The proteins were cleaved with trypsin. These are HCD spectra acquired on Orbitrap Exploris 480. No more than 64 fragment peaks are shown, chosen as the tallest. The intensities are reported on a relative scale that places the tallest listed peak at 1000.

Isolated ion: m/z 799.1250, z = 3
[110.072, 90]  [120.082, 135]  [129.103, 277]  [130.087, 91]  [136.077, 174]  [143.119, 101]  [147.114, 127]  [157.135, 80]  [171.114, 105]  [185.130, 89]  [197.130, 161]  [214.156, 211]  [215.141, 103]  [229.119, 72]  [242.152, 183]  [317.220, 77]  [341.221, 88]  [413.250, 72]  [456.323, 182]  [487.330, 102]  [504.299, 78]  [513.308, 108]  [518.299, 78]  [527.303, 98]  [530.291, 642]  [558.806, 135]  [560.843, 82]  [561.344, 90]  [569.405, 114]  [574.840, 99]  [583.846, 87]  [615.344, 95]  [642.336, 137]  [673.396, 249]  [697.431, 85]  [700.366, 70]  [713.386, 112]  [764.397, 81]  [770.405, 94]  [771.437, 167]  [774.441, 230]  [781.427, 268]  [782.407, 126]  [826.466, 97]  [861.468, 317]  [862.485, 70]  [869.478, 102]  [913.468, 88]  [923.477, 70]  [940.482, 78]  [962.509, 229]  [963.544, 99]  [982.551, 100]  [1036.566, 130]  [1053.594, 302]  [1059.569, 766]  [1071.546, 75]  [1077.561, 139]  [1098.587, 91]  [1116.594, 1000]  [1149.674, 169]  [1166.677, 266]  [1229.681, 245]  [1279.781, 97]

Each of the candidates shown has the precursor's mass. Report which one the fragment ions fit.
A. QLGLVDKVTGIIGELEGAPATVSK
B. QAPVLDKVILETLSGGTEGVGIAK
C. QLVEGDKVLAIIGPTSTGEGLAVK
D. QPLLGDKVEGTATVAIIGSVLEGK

Candidate C. Match counts for b and y ions: 3 for A, 4 for B, 24 for C and 1 for D.

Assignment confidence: firm, 99%
Assigned peaks: y12 at 1116.594; y11 at 1059.569; y11^2 at 530.291; y9 at 861.468; b10 at 1053.594; y1-H2O at 129.103; b11 at 1166.677; y7 at 673.396; y13 at 1229.681; y8 at 774.441; y10 at 962.509; a2 at 214.156; b2 at 242.152; b11-NH3 at 1149.674; y12^2 at 558.806; b10-NH3 at 1036.566; y1 at 147.114; internal-IG at 171.114; y5 at 487.330; b8 at 869.478; internal-IG-CO at 143.119; b9 at 982.551; b11-H2O^2 at 574.840; y20^2 at 963.544; b10^2 at 527.303; b12 at 1279.781; y13^2 at 615.344; b7 at 770.405; y12-H2O at 1098.587; y1-NH3 at 130.087; internal-LA at 185.130; b3 at 341.221; b11^2 at 583.846; internal-LA-CO at 157.135; b10-H2O^2 at 518.299; y3 at 317.220; internal-VE at 229.119